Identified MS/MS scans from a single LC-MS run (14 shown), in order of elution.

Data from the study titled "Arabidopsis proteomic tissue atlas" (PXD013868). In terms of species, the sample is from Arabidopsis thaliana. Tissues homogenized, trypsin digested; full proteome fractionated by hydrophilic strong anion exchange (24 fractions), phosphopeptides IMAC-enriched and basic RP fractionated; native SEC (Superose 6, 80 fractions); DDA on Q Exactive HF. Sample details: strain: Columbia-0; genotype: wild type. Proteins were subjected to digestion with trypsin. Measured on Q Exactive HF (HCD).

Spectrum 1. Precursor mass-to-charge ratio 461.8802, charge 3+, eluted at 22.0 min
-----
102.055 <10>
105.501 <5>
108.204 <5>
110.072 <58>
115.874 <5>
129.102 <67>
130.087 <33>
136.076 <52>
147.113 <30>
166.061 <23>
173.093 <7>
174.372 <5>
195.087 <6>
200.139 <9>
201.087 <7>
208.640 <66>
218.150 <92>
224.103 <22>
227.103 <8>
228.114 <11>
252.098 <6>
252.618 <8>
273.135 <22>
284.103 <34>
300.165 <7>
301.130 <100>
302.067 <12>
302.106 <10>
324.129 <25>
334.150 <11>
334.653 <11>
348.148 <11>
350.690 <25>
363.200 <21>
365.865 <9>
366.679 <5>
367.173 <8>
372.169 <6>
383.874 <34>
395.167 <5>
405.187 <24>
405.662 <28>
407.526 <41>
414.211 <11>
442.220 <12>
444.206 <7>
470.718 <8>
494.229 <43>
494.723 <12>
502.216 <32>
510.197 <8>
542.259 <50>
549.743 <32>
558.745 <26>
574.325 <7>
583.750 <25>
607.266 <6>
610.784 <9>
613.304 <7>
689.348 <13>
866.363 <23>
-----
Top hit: YHAEGHDLQDAK, probability 99%
Share of listed intensity explained: 58%
Fragment assignments:
mz,ion
147.113,y1
218.150,y2
574.325,y5
689.348,y6
442.220,y8(2+)
542.259,y10(2+)
610.784,y11(2+)
407.526,y11(3+)
301.130,b2
372.169,b3
348.148,b6(2+)
405.662,b7(2+)
583.750,b10(2+)
129.102,y1-H2O
130.087,y1-NH3
200.139,y2-H2O
444.206,y4-NH3
405.187,y7-NH3(2+)
273.135,a2
173.093,AE-CO internal
195.087,GH internal
201.087,AE internal
324.129,EGH internal
395.167,HAEG internal
102.055,immonium E
110.072,immonium H
136.076,immonium Y

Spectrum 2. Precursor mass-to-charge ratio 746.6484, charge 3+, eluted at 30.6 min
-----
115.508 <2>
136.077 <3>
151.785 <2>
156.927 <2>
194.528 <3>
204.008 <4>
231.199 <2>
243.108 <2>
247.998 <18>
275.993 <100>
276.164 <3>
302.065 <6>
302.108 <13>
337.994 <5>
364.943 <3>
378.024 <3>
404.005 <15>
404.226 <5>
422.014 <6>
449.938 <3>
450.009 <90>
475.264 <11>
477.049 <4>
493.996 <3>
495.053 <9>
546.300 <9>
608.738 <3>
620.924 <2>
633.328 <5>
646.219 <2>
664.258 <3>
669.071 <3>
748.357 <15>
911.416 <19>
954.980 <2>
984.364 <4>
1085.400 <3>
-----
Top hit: STAHDGGGDADTNQYDSAAGATR, probability 90%
Share of listed intensity explained: 20%
Fragment assignments:
mz,ion
276.164,y2
404.226,y4
475.264,y5
546.300,y6
633.328,y7
748.357,y8
911.416,y9
984.364,b11
1085.400,b12
664.258,b14(2+)
136.077,immonium Y

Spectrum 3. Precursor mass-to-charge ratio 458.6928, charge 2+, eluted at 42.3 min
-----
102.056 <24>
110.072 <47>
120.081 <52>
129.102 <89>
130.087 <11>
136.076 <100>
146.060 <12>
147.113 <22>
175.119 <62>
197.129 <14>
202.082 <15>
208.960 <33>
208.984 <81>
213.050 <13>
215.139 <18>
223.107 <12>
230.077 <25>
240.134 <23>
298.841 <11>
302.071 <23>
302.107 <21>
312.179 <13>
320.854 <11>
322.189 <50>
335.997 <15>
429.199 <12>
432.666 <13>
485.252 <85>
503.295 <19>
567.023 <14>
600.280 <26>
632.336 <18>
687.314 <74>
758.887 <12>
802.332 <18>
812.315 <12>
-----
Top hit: NDSDYFR, probability 99%
Share of listed intensity explained: 47%
Fragment assignments:
mz,ion
175.119,y1
322.189,y2
485.252,y3
600.280,y4
687.314,y5
802.332,y6
230.077,b2
213.050,b2-NH3
202.082,a2
120.081,immonium F
136.076,immonium Y

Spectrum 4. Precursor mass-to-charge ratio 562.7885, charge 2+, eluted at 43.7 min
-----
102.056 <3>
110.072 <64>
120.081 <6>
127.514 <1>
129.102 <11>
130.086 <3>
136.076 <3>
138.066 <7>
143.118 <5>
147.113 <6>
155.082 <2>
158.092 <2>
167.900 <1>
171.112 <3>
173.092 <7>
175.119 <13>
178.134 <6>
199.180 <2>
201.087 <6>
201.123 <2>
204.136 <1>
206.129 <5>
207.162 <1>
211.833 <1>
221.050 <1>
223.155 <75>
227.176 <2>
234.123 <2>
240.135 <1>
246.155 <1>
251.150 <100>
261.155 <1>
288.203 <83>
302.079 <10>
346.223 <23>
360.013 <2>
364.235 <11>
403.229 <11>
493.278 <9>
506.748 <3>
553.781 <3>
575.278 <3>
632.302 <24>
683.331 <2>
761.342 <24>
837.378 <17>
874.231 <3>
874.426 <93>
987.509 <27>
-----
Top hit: HLLEGGDDLR, probability 99%
Share of listed intensity explained: 85%
Fragment assignments:
mz,ion
175.119,y1
288.203,y2
403.229,y3
575.278,y5
632.302,y6
761.342,y7
874.426,y8
987.509,y9
251.150,b2
364.235,b3
493.278,b4
837.378,b8
158.092,y1-NH3
346.223,b3-H2O
223.155,a2
553.781,precursor-H2O(2+)
199.180,LL-CO internal
227.176,LL internal
102.056,immonium E
110.072,immonium H

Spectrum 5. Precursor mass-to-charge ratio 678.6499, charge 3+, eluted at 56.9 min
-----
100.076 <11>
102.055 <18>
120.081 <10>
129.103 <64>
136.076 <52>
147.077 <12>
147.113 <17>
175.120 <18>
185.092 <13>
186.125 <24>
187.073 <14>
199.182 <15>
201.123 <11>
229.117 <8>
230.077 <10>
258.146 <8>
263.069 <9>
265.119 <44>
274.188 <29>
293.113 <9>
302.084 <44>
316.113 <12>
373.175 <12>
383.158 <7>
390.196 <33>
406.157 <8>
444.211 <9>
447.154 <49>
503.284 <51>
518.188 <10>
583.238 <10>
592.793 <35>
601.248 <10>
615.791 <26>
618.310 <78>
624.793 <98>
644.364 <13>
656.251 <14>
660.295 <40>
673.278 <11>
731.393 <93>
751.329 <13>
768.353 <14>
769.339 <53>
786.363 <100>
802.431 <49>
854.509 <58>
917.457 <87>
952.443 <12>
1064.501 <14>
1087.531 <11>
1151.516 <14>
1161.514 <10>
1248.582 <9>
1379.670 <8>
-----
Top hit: GKEEDNLPSM[Oxidation]DALDINEK, probability 99%
Share of listed intensity explained: 71%
Fragment assignments:
mz,ion
147.113,y1
390.196,y3
503.284,y4
618.310,y5
731.393,y6
802.431,y7
917.457,y8
1064.501,y9
1151.516,y10
1248.582,y11
624.793,y11(2+)
186.125,b2
444.211,b4
673.278,b6
786.363,b7
129.103,y1-H2O
258.146,y2-H2O
373.175,y3-NH3
1087.531,y10-CH4SO
592.793,y11-CH4SO(2+)
615.791,y11-H2O(2+)
656.251,b6-NH3
768.353,b7-H2O
769.339,b7-NH3
952.443,b9-H2O
185.092,PS internal
187.073,DA internal
201.123,LD-CO internal
229.117,LD internal
230.077,DN internal
263.069,M[Oxidation]D internal
447.154,PSM[Oxidation]D internal
518.188,PSM[Oxidation]DA internal
102.055,immonium E

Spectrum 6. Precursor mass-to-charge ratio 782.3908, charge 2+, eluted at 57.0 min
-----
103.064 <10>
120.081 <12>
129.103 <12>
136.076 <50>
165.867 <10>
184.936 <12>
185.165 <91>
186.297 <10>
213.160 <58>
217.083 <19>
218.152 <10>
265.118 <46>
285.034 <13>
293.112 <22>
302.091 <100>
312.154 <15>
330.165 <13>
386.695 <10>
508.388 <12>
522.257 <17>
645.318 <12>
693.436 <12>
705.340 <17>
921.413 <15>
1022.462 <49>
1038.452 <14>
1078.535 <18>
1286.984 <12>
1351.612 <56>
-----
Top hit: IVSELTSESEDNLK, probability 90%
Share of listed intensity explained: 44%
Fragment assignments:
mz,ion
705.340,y6
921.413,y8
1022.462,y9
1351.612,y12
213.160,b2
129.103,y1-H2O
185.165,a2
312.154,SEL-H2O internal
330.165,SEL internal

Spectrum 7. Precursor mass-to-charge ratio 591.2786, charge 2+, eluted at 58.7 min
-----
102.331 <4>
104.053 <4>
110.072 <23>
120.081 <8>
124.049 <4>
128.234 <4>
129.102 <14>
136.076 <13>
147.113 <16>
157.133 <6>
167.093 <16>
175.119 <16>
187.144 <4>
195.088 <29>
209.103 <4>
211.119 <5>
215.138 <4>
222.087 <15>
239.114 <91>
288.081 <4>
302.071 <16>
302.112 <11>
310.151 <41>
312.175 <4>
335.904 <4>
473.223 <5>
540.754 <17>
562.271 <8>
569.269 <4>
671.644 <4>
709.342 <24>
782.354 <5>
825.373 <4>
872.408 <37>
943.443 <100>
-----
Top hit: THAYFSWNR, probability 99%
Share of listed intensity explained: 69%
Fragment assignments:
mz,ion
175.119,y1
562.271,y4
709.342,y5
872.408,y6
943.443,y7
540.754,y8(2+)
239.114,b2
310.151,b3
211.119,a2
209.103,HA internal
110.072,immonium H
120.081,immonium F
136.076,immonium Y

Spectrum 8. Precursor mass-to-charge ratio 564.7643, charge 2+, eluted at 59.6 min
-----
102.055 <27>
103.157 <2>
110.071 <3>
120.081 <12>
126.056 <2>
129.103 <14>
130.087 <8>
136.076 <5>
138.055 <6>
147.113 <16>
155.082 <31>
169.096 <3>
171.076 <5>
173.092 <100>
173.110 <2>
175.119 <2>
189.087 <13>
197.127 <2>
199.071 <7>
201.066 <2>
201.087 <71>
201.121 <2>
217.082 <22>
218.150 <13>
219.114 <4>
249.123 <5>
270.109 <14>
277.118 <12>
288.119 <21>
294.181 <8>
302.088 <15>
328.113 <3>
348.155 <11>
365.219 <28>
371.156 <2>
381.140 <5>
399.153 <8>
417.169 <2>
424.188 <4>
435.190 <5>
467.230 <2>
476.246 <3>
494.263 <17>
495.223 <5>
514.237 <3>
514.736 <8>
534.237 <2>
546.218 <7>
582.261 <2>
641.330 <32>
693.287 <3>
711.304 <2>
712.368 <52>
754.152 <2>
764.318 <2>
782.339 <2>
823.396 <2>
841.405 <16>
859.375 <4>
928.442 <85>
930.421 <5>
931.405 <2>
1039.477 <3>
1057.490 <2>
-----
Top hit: AESEAFEFAK, probability 99%
Share of listed intensity explained: 82%
Fragment assignments:
mz,ion
147.113,y1
218.150,y2
365.219,y3
494.263,y4
641.330,y5
712.368,y6
841.405,y7
928.442,y8
1057.490,y9
201.087,b2
288.119,b3
764.318,b7
129.103,y1-H2O
130.087,y1-NH3
201.121,y2-NH3
476.246,y4-H2O
823.396,y7-H2O
1039.477,y9-H2O
270.109,b3-H2O
399.153,b4-H2O
173.092,a2
189.087,ES-CO internal
199.071,ES-H2O internal
217.082,ES internal
219.114,AF internal
249.123,FE-CO internal
277.118,FE internal
348.155,EAF internal
424.188,FEF internal
435.190,SEAF internal
495.223,AFEF internal
102.055,immonium E
120.081,immonium F

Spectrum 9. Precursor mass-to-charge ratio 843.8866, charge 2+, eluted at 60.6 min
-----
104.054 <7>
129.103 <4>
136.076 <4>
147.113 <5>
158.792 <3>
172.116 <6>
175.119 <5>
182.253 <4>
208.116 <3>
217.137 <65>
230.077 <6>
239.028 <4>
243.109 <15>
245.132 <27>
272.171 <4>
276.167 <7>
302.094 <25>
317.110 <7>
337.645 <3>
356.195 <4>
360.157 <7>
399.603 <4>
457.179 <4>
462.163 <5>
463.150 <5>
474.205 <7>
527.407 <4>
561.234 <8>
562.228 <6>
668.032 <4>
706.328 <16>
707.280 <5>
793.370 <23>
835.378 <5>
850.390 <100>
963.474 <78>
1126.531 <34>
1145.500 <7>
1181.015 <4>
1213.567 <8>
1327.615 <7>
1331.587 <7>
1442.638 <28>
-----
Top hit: MIDNSYLGSSDEVTR, probability 99%
Share of listed intensity explained: 77%
Fragment assignments:
mz,ion
175.119,y1
276.167,y2
706.328,y6
793.370,y7
850.390,y8
963.474,y9
1126.531,y10
1213.567,y11
1327.615,y12
1442.638,y13
245.132,b2
360.157,b3
474.205,b4
561.234,b5
457.179,b4-NH3
217.137,a2
835.378,precursor-NH3(2+)
230.077,DN internal
317.110,DNS internal
104.054,immonium M
136.076,immonium Y

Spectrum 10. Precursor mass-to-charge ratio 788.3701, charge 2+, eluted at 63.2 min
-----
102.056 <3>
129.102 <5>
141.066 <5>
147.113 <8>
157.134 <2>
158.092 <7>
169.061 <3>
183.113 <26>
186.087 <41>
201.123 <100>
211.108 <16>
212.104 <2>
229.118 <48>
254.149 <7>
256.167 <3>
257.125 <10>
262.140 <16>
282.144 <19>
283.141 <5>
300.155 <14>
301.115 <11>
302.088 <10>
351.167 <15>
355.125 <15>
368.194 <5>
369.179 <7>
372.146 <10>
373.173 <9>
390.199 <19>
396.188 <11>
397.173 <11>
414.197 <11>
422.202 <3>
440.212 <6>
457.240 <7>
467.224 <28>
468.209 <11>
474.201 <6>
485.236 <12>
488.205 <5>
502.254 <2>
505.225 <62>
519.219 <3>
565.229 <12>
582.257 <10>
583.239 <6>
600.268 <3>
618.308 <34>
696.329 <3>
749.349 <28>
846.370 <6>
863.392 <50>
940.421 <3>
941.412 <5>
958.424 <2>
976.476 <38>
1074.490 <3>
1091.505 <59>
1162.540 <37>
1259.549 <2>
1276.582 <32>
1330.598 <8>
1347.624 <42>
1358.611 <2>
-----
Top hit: EVANADLNMIDQDK, probability 99%
Share of listed intensity explained: 85%
Fragment assignments:
mz,ion
147.113,y1
262.140,y2
390.199,y3
505.225,y4
618.308,y5
749.349,y6
863.392,y7
976.476,y8
1091.505,y9
1162.540,y10
1276.582,y11
1347.624,y12
229.118,b2
300.155,b3
414.197,b4
485.236,b5
600.268,b6
958.424,b9
129.102,y1-H2O
373.173,y3-NH3
846.370,y7-NH3
1259.549,y11-NH3
1330.598,y12-NH3
211.108,b2-H2O
282.144,b3-H2O
396.188,b4-H2O
397.173,b4-NH3
467.224,b5-H2O
468.209,b5-NH3
582.257,b6-H2O
583.239,b6-NH3
940.421,b9-H2O
941.412,b9-NH3
102.056,a1
201.123,a2
457.240,a5
158.092,AN-CO internal
186.087,AN internal
257.125,ANA internal
301.115,NAD internal
474.201,DLNM internal

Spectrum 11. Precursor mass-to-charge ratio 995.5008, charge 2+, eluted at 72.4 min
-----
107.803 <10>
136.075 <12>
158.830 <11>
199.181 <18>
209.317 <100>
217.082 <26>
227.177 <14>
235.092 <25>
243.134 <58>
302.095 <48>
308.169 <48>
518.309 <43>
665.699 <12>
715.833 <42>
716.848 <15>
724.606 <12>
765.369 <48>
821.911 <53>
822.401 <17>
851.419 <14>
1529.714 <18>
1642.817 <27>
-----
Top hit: GHLPLPQDSNQNEVIIES, probability 90%
Share of listed intensity explained: 63%
Fragment assignments:
mz,ion
235.092,y2
308.169,b3
518.309,b5
715.833,b13(2+)
1529.714,b14
765.369,b14(2+)
1642.817,b15
821.911,b15(2+)
217.082,y2-H2O
199.181,II-CO internal
227.177,II internal
243.134,IE internal

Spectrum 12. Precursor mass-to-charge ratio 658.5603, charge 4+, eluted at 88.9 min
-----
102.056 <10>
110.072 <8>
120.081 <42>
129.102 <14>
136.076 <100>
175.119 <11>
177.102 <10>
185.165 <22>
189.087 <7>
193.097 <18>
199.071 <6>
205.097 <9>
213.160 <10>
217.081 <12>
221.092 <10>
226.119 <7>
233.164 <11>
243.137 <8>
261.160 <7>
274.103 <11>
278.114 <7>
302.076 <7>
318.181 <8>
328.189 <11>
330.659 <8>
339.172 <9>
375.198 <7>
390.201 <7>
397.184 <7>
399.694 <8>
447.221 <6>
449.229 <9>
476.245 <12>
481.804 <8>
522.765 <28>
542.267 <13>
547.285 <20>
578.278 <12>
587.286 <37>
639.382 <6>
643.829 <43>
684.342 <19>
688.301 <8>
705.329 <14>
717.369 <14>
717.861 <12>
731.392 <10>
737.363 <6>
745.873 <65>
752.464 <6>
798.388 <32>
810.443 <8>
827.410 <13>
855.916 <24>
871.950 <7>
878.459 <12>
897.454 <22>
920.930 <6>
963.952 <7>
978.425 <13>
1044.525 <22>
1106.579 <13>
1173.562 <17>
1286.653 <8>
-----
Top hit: NKQNGYSEGYGFIEFVNHATAER, probability 99%
Share of listed intensity explained: 81%
Fragment assignments:
mz,ion
175.119,y1
375.198,y3
476.245,y4
547.285,y5
684.342,y6
798.388,y7
399.694,y7(2+)
897.454,y8
449.229,y8(2+)
1044.525,y9
522.765,y9(2+)
1173.562,y10
587.286,y10(2+)
1286.653,y11
643.829,y11(2+)
717.369,y12(2+)
745.873,y13(2+)
827.410,y14(2+)
855.916,y15(2+)
963.952,y17(2+)
542.267,b5
705.329,b6
978.425,b9
578.278,y10-H2O(2+)
737.363,y13-NH3(2+)
226.119,b2-NH3
177.102,b3-H2O(2+)
688.301,b6-NH3
189.087,SE-CO internal
193.097,GY-CO internal
199.071,SE-H2O internal
205.097,GF internal
217.081,SE internal
221.092,GY internal
233.164,FI-CO internal
261.160,FI internal
274.103,SEG internal
278.114,GYG internal
318.181,GFI internal
390.201,FIE internal
447.221,GFIE internal
102.056,immonium E
110.072,immonium H
120.081,immonium F
136.076,immonium Y

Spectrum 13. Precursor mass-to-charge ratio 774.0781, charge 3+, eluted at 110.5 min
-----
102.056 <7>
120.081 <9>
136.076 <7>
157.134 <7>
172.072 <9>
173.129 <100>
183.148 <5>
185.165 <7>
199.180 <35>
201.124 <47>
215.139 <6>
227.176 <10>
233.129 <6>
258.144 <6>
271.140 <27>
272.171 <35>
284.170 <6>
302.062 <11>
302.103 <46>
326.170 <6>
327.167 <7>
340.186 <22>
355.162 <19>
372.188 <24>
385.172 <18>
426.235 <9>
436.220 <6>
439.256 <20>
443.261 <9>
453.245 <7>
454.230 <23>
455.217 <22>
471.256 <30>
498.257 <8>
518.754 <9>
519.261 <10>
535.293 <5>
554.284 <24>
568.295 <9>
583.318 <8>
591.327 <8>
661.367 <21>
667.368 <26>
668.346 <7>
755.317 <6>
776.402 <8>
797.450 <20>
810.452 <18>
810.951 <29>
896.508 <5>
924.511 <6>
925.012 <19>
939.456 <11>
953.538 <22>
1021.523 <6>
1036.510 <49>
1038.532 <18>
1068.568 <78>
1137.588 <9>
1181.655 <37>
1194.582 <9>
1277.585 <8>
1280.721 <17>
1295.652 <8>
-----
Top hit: LIPTGEITSITGTPYDFLEPR, probability 90%
Share of listed intensity explained: 23%
Fragment assignments:
mz,ion
272.171,y2
661.367,y5
776.402,y6
939.456,y7
1036.510,y8
518.754,y8(2+)
1194.582,y10
227.176,b2
199.180,a2
340.186,LEP internal
385.172,PTGE internal
498.257,PTGEI internal
102.056,immonium E
120.081,immonium F
136.076,immonium Y

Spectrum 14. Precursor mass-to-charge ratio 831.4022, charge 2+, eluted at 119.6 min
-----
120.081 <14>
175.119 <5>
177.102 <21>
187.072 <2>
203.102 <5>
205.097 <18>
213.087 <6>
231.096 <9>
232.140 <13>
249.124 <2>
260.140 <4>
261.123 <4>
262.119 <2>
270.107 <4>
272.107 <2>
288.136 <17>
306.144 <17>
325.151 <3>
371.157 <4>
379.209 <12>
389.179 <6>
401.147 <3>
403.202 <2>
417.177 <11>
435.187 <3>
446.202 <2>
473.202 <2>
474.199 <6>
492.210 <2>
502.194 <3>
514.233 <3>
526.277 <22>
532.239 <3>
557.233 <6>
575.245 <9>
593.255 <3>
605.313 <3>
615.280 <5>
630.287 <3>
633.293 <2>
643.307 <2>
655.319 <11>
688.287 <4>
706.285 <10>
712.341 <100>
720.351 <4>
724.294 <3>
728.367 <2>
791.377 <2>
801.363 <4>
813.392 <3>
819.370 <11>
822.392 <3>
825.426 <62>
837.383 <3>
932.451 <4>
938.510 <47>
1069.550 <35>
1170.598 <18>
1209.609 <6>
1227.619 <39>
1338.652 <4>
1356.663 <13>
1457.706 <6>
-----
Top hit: GFTEGTMLIGEFFGR, probability 99%
Share of listed intensity explained: 88%
Fragment assignments:
mz,ion
175.119,y1
232.140,y2
379.209,y3
526.277,y4
655.319,y5
712.341,y6
825.426,y7
938.510,y8
1069.550,y9
1170.598,y10
1227.619,y11
1356.663,y12
1457.706,y13
205.097,b2
306.144,b3
435.187,b4
492.210,b5
593.255,b6
724.294,b7
837.383,b8
1209.609,y11-H2O
605.313,y11-H2O(2+)
1338.652,y12-H2O
720.351,y13-H2O(2+)
288.136,b3-H2O
417.177,b4-H2O
474.199,b5-H2O
575.245,b6-H2O
706.285,b7-H2O
819.370,b8-H2O
932.451,b9-H2O
177.102,a2
822.392,precursor-H2O(2+)
187.072,EG internal
203.102,TE-CO internal
213.087,TE-H2O internal
231.096,TE internal
249.124,FT internal
403.202,GTML internal
120.081,immonium F